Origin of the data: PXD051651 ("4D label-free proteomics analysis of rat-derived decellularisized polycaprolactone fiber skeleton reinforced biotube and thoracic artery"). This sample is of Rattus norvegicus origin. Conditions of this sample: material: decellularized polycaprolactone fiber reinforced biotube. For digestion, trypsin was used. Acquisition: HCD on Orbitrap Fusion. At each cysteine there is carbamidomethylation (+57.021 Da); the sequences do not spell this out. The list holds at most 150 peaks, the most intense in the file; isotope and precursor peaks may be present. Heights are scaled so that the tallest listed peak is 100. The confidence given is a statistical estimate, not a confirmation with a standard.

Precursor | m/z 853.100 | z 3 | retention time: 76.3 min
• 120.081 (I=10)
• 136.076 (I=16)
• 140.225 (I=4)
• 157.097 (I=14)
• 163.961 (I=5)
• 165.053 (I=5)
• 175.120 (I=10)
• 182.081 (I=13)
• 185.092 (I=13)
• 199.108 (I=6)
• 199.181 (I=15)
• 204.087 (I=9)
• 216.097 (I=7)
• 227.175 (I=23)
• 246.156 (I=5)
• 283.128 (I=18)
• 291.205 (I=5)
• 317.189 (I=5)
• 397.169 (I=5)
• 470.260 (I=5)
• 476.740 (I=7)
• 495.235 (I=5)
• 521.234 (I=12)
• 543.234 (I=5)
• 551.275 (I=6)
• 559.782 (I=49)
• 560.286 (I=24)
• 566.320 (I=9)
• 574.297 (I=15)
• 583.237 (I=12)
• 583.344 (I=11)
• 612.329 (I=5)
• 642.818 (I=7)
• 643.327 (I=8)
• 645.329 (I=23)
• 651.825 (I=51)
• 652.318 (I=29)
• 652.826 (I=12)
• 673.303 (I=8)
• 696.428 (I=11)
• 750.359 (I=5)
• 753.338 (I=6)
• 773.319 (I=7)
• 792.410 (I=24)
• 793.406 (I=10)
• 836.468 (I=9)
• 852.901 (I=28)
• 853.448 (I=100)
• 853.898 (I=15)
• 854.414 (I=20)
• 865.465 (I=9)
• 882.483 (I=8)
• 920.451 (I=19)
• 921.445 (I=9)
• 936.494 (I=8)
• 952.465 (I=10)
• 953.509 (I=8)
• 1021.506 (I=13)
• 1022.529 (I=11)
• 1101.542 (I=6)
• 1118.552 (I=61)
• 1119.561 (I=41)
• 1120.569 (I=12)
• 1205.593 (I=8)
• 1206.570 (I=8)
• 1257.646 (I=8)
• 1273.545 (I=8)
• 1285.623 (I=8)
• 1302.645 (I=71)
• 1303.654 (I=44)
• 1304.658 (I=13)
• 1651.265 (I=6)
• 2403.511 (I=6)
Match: ILLENLGEASSQPSPTQFAQEAAR
Chance of being right: 0.99
Modified residues: none | Formula: C110H177N31O39 | Matched intensity: 60% | Bond coverage: 15 of 23 | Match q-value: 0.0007 | Source protein: Vacuolar protein sorting 13 homolog C (Vps13c, A0A8I5ZMR7) | Residues: 1855-1878 | Taxon: Rattus norvegicus | Neutral mass: 2556.278 Da | Order not fixed by the main ion series: L3-N5, G7-E8, A9-Q12, Q20-E21
Assigned peaks: 1302.65 (y12) | 1118.55 (y10) | 651.83 (y12++) | 559.78 (y10++) | 1303.65 (y12 isotope) | 1119.56 (y10 isotope) | 792.41 (y7) | 560.29 (y10++ isotope) | 645.33 (y6) | 227.18 (b2) | 920.45 (y8) | 199.18 (a2) | 574.30 (y5) | 157.10 (internal PS-CO) | 1304.66 (y12 2nd isotope) | 1021.51 (y9) | 185.09 (internal PS) | 1120.57 (y10 2nd isotope) | 696.43 (b6) | 583.34 (b5) | 175.12 (y1) | 120.08 (F immonium) | 566.32 (b5-NH3) | 865.47 (b8-NH3) | 882.48 (b8) | 1205.59 (y11) | 936.49 (b9-NH3) | 1285.62 (y12-NH3) | 642.82 (y12-H2O++) | 216.10 (internal SQ) | 1101.54 (y10-NH3) | 199.11 (internal PT) | 551.28 (y10-NH3++) | 470.26 (internal LLEN) | 750.36 (y14-H2O++) | 246.16 (y2) | 317.19 (y3)